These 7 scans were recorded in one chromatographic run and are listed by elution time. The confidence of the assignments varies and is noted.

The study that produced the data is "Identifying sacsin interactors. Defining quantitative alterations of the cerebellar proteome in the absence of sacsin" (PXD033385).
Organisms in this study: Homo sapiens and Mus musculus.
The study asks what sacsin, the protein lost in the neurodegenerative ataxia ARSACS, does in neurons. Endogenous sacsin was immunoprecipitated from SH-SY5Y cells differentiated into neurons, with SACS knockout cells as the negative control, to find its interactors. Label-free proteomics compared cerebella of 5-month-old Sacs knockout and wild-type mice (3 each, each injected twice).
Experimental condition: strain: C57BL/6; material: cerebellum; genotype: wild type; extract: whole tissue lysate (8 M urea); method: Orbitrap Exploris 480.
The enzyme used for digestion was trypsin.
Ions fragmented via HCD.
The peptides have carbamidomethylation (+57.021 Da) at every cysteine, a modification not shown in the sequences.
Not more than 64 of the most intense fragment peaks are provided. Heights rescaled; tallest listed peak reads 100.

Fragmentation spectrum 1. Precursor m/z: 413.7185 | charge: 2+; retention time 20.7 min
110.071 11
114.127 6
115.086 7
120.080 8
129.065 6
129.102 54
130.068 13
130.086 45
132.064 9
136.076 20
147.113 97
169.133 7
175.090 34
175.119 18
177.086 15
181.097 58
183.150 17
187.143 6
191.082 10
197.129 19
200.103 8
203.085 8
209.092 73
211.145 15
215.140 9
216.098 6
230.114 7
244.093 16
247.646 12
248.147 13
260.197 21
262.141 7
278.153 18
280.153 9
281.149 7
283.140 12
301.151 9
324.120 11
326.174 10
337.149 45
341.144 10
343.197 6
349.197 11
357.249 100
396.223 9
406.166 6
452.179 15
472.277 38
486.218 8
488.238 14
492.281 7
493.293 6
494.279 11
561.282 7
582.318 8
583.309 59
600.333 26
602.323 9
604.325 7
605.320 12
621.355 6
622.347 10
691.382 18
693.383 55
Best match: EPQDPLK
P(correct): 98%
Identified fragments:
m/z 357.25: y3+
m/z 147.11: y1+
m/z 209.09: b2-H2O+
m/z 583.31: y5-NH3+
m/z 129.10: y1-H2O+
m/z 337.15: b3-H2O+
m/z 130.09: y1-NH3+
m/z 472.28: y4+
m/z 600.33: y5+
m/z 260.20: y2+
m/z 183.15: int. PL-CO
m/z 244.09: int. QD
m/z 211.15: int. PL
m/z 452.18: b4-H2O+
m/z 349.20: y6++
m/z 341.14: int. PQD
m/z 582.32: y5-H2O+
m/z 216.10: int. QD-CO

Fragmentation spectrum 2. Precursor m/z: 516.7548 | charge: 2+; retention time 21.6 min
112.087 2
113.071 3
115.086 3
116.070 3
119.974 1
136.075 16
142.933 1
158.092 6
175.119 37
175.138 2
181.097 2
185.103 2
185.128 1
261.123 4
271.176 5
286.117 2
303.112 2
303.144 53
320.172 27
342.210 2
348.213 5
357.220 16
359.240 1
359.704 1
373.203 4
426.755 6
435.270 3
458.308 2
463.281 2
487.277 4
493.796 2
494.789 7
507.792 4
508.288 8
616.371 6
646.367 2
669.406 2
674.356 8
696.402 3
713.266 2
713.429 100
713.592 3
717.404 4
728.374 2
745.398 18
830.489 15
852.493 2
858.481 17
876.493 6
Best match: none found
Part of the spectrum fits: YRPGTVALR (2+, m/z 516.80): y1+ 175.12, b2+ 320.17, y3+ 359.24, y4+ 458.31, y7+ 713.43, b7+ 745.40, b8+ 858.48

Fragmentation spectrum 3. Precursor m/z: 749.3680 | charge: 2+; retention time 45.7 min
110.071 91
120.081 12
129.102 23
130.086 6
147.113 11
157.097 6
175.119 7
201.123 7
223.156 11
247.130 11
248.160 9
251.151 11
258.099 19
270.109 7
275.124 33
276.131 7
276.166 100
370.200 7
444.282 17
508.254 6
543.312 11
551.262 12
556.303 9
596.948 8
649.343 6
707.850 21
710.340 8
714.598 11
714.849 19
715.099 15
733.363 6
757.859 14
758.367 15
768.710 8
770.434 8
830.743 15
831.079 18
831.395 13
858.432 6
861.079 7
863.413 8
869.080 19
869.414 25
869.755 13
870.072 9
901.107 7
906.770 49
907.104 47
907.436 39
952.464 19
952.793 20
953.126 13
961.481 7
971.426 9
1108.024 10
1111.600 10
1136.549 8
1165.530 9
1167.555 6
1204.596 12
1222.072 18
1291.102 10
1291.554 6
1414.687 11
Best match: not identified
Part of the spectrum fits: LHEQPQFQGAPGDLSVPAVEK (3+, m/z 749.71): y1+ 147.11, b2+ 251.15, b4+ 508.25, y5+ 543.31, b6+ 733.36, y11+ 1111.60, b10+ 1136.55

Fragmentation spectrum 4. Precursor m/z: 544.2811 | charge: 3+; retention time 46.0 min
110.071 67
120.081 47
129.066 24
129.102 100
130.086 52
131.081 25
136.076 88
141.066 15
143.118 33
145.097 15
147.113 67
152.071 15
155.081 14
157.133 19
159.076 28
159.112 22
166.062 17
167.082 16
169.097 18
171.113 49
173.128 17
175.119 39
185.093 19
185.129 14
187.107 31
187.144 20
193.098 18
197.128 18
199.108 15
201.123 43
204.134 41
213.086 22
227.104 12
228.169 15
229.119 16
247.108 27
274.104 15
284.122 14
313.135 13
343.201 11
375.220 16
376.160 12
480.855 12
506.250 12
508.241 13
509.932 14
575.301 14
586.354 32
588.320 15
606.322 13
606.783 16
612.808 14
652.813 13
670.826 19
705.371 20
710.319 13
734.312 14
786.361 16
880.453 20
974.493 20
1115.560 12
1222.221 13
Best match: unidentified

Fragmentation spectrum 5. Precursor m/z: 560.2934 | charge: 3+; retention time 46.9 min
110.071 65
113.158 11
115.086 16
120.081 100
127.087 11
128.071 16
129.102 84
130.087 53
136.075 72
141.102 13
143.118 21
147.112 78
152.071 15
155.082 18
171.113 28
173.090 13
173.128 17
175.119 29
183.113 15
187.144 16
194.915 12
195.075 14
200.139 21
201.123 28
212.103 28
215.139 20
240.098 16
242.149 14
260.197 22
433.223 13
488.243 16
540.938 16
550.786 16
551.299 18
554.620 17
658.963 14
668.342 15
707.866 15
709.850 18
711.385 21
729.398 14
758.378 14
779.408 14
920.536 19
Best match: unassigned

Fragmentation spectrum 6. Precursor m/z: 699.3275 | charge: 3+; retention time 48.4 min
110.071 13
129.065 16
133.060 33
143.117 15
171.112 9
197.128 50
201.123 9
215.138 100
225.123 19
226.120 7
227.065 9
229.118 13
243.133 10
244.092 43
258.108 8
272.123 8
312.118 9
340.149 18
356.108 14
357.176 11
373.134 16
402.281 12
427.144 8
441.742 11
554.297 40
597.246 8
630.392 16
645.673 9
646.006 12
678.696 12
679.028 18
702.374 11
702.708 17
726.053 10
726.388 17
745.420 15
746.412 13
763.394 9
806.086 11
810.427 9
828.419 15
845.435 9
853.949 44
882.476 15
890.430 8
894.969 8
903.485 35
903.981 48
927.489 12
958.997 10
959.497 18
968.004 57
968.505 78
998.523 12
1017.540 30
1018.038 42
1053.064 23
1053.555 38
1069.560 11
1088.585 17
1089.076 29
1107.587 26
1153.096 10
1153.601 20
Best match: no reliable match
Part of the spectrum fits: EIDQEAAVEVSQLRDPQHDLDRVK (4+, m/z 698.35): b2+ 243.13, y3+ 402.28, y5+ 630.39, y6+ 745.42, y7+ 882.48, y9+ 1107.59

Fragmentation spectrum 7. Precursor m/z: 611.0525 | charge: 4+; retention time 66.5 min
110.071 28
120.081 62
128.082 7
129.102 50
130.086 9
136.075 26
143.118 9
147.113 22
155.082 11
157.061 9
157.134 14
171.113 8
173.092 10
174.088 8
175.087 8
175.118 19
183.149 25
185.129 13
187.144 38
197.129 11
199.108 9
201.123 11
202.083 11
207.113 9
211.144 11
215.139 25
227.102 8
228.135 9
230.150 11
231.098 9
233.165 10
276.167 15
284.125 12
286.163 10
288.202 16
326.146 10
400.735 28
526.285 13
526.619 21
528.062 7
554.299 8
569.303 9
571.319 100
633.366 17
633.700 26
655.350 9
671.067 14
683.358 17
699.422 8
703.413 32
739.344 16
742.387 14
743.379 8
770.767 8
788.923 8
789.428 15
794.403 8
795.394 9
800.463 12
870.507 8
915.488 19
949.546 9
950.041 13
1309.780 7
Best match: none found